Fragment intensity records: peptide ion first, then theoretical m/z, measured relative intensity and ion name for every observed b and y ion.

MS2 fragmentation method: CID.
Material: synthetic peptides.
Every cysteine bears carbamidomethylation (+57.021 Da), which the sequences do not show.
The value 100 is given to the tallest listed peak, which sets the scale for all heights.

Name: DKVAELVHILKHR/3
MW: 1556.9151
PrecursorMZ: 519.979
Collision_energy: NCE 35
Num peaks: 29
175.119 7 y1
244.129 8 b2
272.142 1 b5++
312.178 5 y2
328.684 1 b6++
333.724 3 y5++
343.198 9 b3
378.219 1 b7++
402.254 7 y6++
414.235 3 b4
440.273 5 y3
446.748 6 b8++
451.788 3 y7++
503.290 18 b9++
508.330 33 y8++
543.277 3 b5
553.357 9 y4
559.832 2 b10++
572.851 8 y9++
608.370 77 y10++
623.880 4 b11++
656.361 8 b6
657.904 100 y11++
666.441 13 y5
692.409 5 b12++
721.951 2 y12++
755.430 4 b7
803.500 2 y6
892.489 2 b8

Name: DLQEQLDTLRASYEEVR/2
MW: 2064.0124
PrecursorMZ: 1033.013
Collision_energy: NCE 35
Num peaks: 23
403.230 3 y3
486.219 2 b4
612.323 36 y10++
614.278 1 b5
669.836 2 y11++
695.336 2 y5
727.362 3 b6
782.368 6 y6
790.407 14 y13++
842.389 1 b7
853.405 10 y7
854.929 4 y14++
918.958 2 y15++
975.500 100 y16++
1009.506 2 y8
1212.622 4 b10
1223.638 12 y10
1283.659 1 b11
1370.691 1 b12
1533.754 1 b13
1662.797 6 b14
1791.840 11 b15
1890.908 4 b16

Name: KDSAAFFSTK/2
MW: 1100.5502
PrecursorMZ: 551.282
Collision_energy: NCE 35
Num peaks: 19
244.129 11 b2
248.160 6 y2
315.168 4 y5++
331.161 2 b3
335.193 11 y3
386.205 2 y7++
402.198 2 b4
473.235 6 b5
478.230 4 b9++
482.261 13 y4
620.304 6 b6
629.329 21 y5
700.366 23 y6
767.372 8 b7
771.404 11 y7
854.404 6 b8
858.436 58 y8
955.452 15 b9
973.463 100 y9

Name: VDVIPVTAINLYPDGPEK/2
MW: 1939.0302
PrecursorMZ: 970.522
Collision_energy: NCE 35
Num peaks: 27
314.171 12 b3
373.208 1 y3
427.255 13 b4
430.230 13 y4
524.308 1 b5
545.257 2 y5
623.376 4 b6
642.309 77 y6
724.424 3 b7
757.398 100 y14++
795.461 10 b8
805.373 48 y7
813.940 16 y15++
863.475 1 y16++
908.545 11 b9
918.457 10 y8
1022.588 5 b10
1032.500 34 y9
1135.672 20 b11
1145.584 23 y10
1216.621 16 y11
1298.735 33 b12
1317.668 20 y12
1416.737 2 y13
1510.815 2 b14
1513.790 89 y14
1626.874 1 y15

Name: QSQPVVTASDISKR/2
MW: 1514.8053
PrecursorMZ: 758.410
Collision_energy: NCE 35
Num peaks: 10
503.330 29 y4
586.835 71 y11++
650.865 29 y12++
694.381 43 y13++
705.389 43 y6
740.394 100 b7
776.426 29 y7
877.474 86 y8
976.542 43 y9
1172.663 100 y11

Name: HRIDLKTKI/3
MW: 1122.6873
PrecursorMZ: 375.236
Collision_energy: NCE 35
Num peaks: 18
132.102 2 y1
147.587 1 b2++
245.173 2 y4++
260.197 1 y2
261.643 22 b4++
294.167 3 b2
301.715 100 y5++
318.185 2 b5++
361.245 9 y3
382.232 4 b6++
432.756 4 b7++
489.340 10 y4
493.821 1 y8++
496.804 16 b8++
522.278 54 b4
602.424 3 y5
635.362 2 b5
763.457 4 b6